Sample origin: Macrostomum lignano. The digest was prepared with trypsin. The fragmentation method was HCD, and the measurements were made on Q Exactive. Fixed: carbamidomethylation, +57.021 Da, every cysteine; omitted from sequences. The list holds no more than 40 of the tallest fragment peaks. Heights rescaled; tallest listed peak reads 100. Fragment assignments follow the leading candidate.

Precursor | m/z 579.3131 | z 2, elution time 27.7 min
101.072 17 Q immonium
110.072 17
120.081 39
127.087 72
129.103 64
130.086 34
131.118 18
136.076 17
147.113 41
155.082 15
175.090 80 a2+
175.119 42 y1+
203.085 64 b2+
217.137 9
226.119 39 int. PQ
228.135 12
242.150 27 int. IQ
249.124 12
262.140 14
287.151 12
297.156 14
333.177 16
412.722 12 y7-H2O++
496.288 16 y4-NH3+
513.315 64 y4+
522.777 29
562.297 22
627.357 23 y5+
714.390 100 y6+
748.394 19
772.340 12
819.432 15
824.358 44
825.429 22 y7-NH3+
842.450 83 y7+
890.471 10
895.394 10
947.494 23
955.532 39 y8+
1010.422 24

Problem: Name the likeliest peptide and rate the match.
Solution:
1. AMIQSNPQLR, 90%

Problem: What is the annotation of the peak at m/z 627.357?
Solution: It is y5+ at m/z 627.357: the last 5 residues (NPQLR), charge 1+.

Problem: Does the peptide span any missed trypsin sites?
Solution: No missed cleavages.